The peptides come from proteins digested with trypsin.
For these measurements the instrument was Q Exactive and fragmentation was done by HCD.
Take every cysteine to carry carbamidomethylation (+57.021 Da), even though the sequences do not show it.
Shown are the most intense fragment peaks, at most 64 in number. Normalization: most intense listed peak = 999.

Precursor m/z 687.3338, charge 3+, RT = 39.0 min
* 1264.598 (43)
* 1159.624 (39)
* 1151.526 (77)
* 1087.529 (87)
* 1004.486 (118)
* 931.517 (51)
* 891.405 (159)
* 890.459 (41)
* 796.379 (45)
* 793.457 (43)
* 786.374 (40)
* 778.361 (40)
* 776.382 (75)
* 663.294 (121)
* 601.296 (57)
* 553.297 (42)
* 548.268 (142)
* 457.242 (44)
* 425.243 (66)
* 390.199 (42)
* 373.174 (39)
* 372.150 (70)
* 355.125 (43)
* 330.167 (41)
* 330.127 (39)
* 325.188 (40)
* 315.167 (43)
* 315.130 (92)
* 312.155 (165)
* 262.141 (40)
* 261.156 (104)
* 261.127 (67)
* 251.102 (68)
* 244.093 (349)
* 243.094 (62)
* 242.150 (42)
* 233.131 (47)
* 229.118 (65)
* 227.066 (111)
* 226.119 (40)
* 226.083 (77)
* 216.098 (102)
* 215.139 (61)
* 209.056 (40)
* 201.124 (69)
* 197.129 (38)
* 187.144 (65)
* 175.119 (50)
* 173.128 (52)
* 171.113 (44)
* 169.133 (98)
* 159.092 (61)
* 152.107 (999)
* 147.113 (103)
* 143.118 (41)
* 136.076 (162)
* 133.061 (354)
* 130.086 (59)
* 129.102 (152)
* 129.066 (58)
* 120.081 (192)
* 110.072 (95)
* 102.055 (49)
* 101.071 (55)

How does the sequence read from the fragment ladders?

The precursor appears at m/z 687.3338 with charge 3+; its neutral mass is 2058.980 Da.

y series, C-terminal residue first, counted from water plus a proton (19.018):
y1 147.113: +128.095 = K
y2 261.156: +114.043 = N
y3 390.199: +129.043 = E
y5 548.268: +158.069 = a gap that fits A + S, or G + T (order open)
y6 663.294: +115.026 = D
y7 776.382: +113.088 = L/I
y8 891.405: +115.023 = D
y9 1004.486: +113.081 = L/I
y10 1151.526: +147.040 = M(+15.99)
y11 1264.598: +113.072 = L/I
Remaining mass between the last y ion and MH+: 795.39 = an unread stretch

b ions in order from the N-terminus, measured from a proton (1.007):
b2 244.093: +243.086 = a gap that fits D + Q, or E + N, or G + W (order open)
b3 315.130: +71.037 = A
b4 372.150: +57.020 = G
b? 796.379: +424.229 = an unread stretch

Result: <243.086>AG<424.229>LM[Oxidation]LDLD<158.069>ENK, incomplete where a mass is shown. L = Leu or Ile.

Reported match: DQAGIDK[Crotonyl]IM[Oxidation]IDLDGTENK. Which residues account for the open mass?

- DQ: calculated 243.086, observed 243.086
- IDK[Crotonyl]: calculated 424.232, observed 424.229
- GT: calculated 158.069, observed 158.069
The peptide's calculated mass is 2058.978 Da.

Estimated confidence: high, 99%
Matched peaks: [(244.093, "b(2)"), (891.405, "y(8)"), (129.102, "y(1)-H2O"), (548.268, "y(5)"), (663.294, "y(6)"), (1004.486, "y(9)"), (227.066, "b(2)-NH3"), (261.156, "y(2)"), (147.113, "y(1)"), (216.098, "a(2)"), (315.130, "b(3)"), (1087.529, "y(10)-CH4SO"), (1151.526, "y(10)"), (226.083, "b(2)-H2O"), (776.382, "y(7)"), (372.150, "b(4)"), (425.243, "internal-IDK[Crotonyl]"), (130.086, "y(1)-NH3"), (101.071, "immonium Q"), (102.055, "immonium E"), (796.379, "b(7)"), (1264.598, "y(11)"), (355.125, "b(4)-NH3"), (390.199, "y(3)"), (242.150, "internal-AGI"), (373.174, "y(3)-NH3")]